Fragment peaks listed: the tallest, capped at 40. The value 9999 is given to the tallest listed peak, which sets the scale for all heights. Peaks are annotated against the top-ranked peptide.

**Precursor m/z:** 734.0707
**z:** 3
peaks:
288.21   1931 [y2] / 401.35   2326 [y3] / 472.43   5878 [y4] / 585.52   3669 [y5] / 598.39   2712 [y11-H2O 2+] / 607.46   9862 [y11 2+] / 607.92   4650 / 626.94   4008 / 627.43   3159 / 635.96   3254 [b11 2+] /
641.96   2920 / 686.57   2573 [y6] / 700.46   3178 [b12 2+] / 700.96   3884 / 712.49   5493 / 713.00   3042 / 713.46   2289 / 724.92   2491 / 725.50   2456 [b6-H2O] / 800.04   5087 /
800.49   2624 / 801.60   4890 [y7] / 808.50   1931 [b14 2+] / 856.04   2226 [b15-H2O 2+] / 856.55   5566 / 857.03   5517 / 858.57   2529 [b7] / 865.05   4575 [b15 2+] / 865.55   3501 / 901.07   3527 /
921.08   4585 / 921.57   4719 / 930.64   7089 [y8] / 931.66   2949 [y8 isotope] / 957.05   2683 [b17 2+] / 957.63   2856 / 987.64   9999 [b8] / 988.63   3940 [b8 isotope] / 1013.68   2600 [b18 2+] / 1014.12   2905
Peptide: FQRVLVDEPSVEDTIAILR
Probability: 0.99
Modifications: none; Formula: C98H162N26O31; Calculated monoisotopic mass: 2199.1899 Da; Matched intensity: 53%; Protein match: Chaperone protein ClpB (clpB, A0A1E7YLA4); Residues: 333-351; Species: Acidithiobacillus caldus; Order not fixed by the main ion series: F1-D7, P9-V11

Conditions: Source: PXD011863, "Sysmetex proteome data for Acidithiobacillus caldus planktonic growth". Sampled organism(s): Acidithiobacillus caldus. Recorded for this sample: material: planktonic cells. The enzyme used for digestion was trypsin. MS instrument: LTQ Orbitrap Elite. The fragment scans are low resolution (about ±0.5 m/z).